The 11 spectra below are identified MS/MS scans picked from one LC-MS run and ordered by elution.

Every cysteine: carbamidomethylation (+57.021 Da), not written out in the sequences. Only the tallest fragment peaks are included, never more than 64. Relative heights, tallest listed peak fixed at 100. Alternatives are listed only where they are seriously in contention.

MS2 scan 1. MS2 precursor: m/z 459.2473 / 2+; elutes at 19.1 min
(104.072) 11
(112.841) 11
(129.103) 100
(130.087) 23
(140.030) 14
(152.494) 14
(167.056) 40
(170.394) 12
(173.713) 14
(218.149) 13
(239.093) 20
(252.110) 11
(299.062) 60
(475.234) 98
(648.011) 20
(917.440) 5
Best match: KKADPCAK
ID confidence: 90%
Intensity explained: 50%
Annotated peaks:
218.149	y2
475.234	y4
129.103	y1-H2O
130.087	y1-NH3

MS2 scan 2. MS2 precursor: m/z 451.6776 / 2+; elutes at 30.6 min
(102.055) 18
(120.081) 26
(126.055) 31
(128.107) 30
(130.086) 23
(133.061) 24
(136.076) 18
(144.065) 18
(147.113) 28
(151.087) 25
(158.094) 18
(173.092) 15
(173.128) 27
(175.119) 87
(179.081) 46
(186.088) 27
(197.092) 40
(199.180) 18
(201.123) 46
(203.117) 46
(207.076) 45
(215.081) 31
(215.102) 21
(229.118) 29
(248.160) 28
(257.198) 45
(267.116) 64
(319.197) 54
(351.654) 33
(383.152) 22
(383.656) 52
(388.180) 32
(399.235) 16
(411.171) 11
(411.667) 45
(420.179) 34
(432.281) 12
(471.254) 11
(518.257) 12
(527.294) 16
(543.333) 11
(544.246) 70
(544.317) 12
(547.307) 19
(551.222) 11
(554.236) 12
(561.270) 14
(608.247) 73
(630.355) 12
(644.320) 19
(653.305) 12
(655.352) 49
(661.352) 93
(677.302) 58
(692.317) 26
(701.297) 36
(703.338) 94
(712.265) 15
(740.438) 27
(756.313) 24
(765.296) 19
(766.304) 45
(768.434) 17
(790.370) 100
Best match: M[Oxidation]FGNM[Oxidation]DR
ID confidence: 90%
Intensity explained: 17%
Annotated peaks:
175.119	y1
551.222	y4
608.247	y5
158.094	y1-NH3
544.246	y5-CH4SO
267.116	a2
120.081	imm F

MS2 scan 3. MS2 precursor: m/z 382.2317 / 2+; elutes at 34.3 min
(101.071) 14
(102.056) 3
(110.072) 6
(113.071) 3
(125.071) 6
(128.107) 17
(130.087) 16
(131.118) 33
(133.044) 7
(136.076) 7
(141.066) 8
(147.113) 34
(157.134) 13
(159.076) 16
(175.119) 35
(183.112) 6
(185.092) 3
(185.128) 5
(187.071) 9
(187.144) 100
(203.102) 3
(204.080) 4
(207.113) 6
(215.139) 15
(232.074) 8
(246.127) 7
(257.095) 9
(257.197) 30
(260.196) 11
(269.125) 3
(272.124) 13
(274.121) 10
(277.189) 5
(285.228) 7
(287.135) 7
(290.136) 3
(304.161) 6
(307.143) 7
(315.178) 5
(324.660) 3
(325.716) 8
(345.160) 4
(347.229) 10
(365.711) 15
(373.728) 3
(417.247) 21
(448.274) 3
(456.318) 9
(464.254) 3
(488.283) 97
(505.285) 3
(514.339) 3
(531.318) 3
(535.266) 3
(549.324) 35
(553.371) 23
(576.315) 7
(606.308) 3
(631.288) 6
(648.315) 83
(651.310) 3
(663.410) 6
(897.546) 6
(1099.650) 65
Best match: TLTTSLK
ID confidence: 99%
Intensity explained: 26%
Annotated peaks:
147.113	y1
260.196	y2
347.229	y3
448.274	y4
549.324	y5
215.139	b2
130.087	y1-NH3
531.318	y5-H2O
187.144	a2
272.124	internal TTS-H2O
290.136	internal TTS

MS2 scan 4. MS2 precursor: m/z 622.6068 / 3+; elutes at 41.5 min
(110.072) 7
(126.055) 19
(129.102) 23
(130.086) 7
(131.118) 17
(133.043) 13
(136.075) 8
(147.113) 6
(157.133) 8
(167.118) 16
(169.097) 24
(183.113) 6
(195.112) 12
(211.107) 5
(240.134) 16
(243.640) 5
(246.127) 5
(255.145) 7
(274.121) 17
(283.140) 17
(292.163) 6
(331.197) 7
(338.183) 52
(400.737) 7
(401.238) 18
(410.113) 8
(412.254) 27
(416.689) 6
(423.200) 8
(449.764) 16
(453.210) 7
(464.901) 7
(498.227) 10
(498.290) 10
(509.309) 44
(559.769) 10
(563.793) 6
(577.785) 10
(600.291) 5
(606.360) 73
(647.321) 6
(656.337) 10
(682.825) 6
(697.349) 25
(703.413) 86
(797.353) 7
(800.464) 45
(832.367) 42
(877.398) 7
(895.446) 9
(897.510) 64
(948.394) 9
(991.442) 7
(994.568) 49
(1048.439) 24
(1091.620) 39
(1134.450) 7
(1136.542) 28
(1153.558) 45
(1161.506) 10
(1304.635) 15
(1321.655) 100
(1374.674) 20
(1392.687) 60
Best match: ICNDTTLTDGANHDYR
ID confidence: 90%
Intensity explained: 15%; Taxon: Drosophila melanogaster
Annotated peaks:
338.183	y2
453.210	y3
832.367	y7
416.689	y7++
1048.439	y9
1161.506	y10
274.121	b2
246.127	a2
110.072	imm H
133.043	imm C(cam)
136.075	imm Y

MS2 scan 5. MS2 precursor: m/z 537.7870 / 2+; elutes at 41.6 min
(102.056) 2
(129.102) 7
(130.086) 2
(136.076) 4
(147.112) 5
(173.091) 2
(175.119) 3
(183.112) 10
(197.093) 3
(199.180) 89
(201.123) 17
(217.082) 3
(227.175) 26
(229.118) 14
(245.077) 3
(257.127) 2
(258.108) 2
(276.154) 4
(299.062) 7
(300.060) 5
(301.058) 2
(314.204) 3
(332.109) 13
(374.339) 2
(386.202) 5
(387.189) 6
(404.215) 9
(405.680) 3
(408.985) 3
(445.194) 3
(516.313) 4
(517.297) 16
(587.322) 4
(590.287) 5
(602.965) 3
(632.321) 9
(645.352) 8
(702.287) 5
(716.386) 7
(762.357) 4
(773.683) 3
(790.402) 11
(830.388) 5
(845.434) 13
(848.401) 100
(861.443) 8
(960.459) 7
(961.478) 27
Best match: ILSEDIQEK
ID confidence: 99%
Intensity explained: 74%; Taxon: Drosophila melanogaster
Annotated peaks:
147.112	y1
276.154	y2
404.215	y3
517.297	y4
632.321	y5
848.401	y7
961.478	y8
227.175	b2
314.204	b3
129.102	y1-H2O
130.086	y1-NH3
386.202	y3-H2O
387.189	y3-NH3
830.388	y7-H2O
199.180	a2
183.112	internal LS-H2O
201.123	internal LS
217.082	internal SE
245.077	internal ED
258.108	internal QE
332.109	internal SED
445.194	internal LSED
102.056	imm E
Likely interfering peptide: LDEAEANALK, 2+, precursor 537.28. Ions: b2 229.118, y5 516.313, y6 645.352, y7 716.386, y8 845.434, y9 960.459

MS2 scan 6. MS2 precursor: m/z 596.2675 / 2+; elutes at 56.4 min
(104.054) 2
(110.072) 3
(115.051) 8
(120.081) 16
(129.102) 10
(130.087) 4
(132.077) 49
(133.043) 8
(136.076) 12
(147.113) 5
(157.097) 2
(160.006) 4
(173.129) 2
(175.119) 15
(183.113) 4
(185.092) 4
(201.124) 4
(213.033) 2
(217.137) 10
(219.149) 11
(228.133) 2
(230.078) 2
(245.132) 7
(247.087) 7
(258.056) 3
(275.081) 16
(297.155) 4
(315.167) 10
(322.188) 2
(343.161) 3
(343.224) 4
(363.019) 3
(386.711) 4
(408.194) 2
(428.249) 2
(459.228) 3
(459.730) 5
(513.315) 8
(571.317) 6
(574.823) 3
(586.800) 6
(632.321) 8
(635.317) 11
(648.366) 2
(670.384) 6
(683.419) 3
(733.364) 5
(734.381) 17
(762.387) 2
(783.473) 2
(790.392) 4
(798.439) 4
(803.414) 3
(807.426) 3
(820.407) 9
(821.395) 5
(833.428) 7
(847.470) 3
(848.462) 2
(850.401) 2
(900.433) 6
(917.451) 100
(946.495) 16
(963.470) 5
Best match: NCPSTFYFR
ID confidence: 99%
Intensity explained: 43%; Taxon: Drosophila melanogaster
Annotated peaks:
175.119	y1
322.188	y2
632.321	y4
733.364	y5
820.407	y6
917.451	y7
459.228	y7++
275.081	b2
900.433	y7-NH3
258.056	b2-NH3
247.087	a2
157.097	internal PS-CO
185.092	internal PS
120.081	imm F
133.043	imm C(cam)
136.076	imm Y

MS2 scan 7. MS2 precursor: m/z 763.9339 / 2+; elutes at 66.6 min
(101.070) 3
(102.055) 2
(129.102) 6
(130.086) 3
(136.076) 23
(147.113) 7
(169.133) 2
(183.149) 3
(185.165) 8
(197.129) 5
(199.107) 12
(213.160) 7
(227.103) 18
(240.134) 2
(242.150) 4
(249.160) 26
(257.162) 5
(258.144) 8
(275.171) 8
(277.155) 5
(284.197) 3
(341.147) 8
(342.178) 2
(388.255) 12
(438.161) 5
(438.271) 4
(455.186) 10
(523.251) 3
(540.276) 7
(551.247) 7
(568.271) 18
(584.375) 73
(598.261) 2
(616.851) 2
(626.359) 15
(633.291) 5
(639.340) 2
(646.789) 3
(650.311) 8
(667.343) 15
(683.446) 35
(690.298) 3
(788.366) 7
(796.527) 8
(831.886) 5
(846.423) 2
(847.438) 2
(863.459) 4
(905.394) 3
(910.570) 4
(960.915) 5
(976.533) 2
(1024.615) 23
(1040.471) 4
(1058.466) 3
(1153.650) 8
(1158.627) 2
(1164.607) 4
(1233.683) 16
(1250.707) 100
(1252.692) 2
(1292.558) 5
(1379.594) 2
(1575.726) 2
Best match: YLPENNIVPVLQK
ID confidence: 99%
Intensity explained: 81%; Taxon: Drosophila melanogaster
Annotated peaks:
147.113	y1
275.171	y2
388.255	y3
584.375	y5
683.446	y6
796.527	y7
910.570	y8
1024.615	y9
1153.650	y10
1250.707	y11
277.155	b2
1252.692	b11
129.102	y1-H2O
130.086	y1-NH3
257.162	y2-H2O
258.144	y2-NH3
1233.683	y11-NH3
616.851	y11-H2O++
249.160	a2
169.133	internal VP-CO
185.165	internal IV-CO
197.129	internal VP
199.107	internal PE-CO
213.160	internal IV
227.103	internal PE
242.150	internal LQ
341.147	internal PEN
342.178	internal NNI
438.271	internal PVLQ
455.186	internal PENN
568.271	internal PENNI
667.343	internal PENNIV
101.070	imm Q
102.055	imm E
136.076	imm Y

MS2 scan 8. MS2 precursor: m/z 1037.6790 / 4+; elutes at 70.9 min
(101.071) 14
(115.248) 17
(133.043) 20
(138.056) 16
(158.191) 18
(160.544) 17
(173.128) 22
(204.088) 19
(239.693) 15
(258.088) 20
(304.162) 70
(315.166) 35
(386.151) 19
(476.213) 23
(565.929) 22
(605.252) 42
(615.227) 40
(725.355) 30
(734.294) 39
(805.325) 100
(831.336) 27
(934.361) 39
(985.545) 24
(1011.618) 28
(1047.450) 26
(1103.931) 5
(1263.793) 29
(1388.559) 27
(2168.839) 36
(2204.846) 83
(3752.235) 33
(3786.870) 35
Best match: SINAQDIM[Oxidation]FVM[Oxidation]GESQVCPSACEPCQNDLEAEEGDER
ID confidence: 90%
Intensity explained: 51%; Taxon: Drosophila melanogaster
Annotated peaks:
304.162	y2
476.213	y4
605.252	y5
734.294	y6
805.325	y7
934.361	y8
1047.450	y9
831.336	y14++
315.166	b3
725.355	b7-NH3
173.128	a2
386.151	internal PCQ
101.071	imm Q
133.043	imm C(cam)

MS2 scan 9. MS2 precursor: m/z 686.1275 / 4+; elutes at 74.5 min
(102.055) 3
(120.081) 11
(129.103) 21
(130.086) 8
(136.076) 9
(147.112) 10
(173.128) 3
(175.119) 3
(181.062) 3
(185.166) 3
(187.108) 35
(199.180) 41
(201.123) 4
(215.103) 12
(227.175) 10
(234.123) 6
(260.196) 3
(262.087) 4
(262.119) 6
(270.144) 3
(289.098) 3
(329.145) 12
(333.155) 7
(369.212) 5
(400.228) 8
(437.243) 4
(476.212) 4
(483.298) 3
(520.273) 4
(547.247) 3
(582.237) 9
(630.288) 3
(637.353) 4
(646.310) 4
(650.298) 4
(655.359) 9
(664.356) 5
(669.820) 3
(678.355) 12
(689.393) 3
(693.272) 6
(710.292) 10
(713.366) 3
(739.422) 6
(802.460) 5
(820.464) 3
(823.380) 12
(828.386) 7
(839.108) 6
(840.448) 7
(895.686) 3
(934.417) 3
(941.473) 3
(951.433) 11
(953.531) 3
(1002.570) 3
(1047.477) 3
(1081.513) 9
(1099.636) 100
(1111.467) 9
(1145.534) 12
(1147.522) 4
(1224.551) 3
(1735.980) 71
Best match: LLNM[Oxidation]DQFKPPELTVPSLAKDEVIK
ID confidence: 90%
Intensity explained: 52%; Taxon: Drosophila melanogaster
Annotated peaks:
147.112	y1
260.196	y2
802.460	y7
1002.570	y9
1099.636	y10
1735.980	y16
839.108	y22+++
227.175	b2
129.103	y1-H2O
130.086	y1-NH3
713.366	b12-NH3++
199.180	a2
173.128	internal TV-CO
201.123	internal TV
262.087	internal NM[Oxidation]
369.212	internal PSLA
637.353	internal PPELTV
102.055	imm E
120.081	imm F
Likely interfering peptide: DVNFAVANLCQLQM[Oxidation]CQK, 3+, precursor 685.65. Ions: b2 215.103, b3 329.145, b4 476.212, b5 547.247, y4 582.237, y5 710.292, y6 823.380, y7 951.433, y8 1111.467, y9 1224.551

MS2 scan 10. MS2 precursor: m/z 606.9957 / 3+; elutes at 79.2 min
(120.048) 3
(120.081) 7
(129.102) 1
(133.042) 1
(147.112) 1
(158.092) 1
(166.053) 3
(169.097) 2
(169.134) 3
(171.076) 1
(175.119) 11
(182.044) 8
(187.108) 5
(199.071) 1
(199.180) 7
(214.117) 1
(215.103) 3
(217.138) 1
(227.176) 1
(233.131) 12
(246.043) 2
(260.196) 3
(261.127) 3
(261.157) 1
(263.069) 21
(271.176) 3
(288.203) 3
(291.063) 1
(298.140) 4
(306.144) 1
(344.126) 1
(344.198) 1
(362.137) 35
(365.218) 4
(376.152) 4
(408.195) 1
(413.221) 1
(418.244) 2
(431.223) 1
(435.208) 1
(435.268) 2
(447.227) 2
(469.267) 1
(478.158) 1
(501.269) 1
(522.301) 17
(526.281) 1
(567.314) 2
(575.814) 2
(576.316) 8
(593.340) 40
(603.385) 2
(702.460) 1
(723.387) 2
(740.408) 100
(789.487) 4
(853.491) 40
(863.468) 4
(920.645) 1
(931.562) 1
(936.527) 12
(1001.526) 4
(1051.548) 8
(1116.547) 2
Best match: LLSTECPSAASVMLVLK
ID confidence: 90%
Intensity explained: 6%; Taxon: Drosophila melanogaster
Annotated peaks:
147.112	y1
260.196	y2
603.385	y5
702.460	y6
789.487	y7
931.562	y9
227.176	b2
129.102	y1-H2O
526.281	b5-H2O
199.180	a2
133.042	imm C(cam)
Likely interfering peptide: VDM[Oxidation]IFASFIR, 2+, precursor 607.82. Ions: y1 175.119, b2 215.103, y2 288.203, b3 362.137, y3 435.268, y4 522.301, y5 593.340, y6 740.408, y7 853.491

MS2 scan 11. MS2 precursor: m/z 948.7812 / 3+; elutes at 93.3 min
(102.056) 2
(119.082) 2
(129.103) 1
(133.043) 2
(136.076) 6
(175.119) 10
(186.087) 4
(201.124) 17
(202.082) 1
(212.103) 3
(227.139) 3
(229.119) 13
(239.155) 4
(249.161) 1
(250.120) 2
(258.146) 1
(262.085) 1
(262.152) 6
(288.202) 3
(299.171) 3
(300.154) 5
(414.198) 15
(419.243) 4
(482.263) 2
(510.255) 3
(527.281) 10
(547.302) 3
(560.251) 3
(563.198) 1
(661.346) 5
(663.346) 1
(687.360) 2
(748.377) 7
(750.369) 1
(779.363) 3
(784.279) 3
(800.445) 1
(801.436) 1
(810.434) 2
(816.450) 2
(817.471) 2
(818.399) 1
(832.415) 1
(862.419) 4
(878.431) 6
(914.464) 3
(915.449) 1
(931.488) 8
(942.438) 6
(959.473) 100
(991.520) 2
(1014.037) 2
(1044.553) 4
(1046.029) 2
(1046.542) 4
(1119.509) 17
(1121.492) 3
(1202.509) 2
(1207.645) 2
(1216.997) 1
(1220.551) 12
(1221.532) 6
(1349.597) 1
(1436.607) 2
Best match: DIANIFTGVLYSNSETCPNSNQMIR
ID confidence: 99%
Intensity explained: 78%; Taxon: Drosophila melanogaster
Annotated peaks:
175.119	y1
288.202	y2
419.243	y3
547.302	y4
661.346	y5
748.377	y6
862.419	y7
959.473	y8
1119.509	y9
560.251	y9++
1220.551	y10
1349.597	y11
229.119	b2
300.154	b3
414.198	b4
527.281	b5
832.415	b8
931.488	b9
1207.645	b11
942.438	y8-NH3
510.255	b5-NH3
914.464	b9-NH3
201.124	a2
186.087	internal AN
202.082	internal SN
212.103	internal PN
258.146	internal TGV
262.085	internal TC
299.171	internal IAN
102.056	imm E
133.043	imm C(cam)
136.076	imm Y

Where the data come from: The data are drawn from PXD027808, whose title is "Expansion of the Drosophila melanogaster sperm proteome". The sample was prepared from Drosophila melanogaster. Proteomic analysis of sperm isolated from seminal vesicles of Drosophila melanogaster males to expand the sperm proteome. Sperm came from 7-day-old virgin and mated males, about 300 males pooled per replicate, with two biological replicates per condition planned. Sample conditions: strain: w1118; material: sperm from seminal vesicles; time: 7 days old; medium: cornmeal medium. Digestion of the proteins employed trypsin. Mass spectrometer: Q Exactive.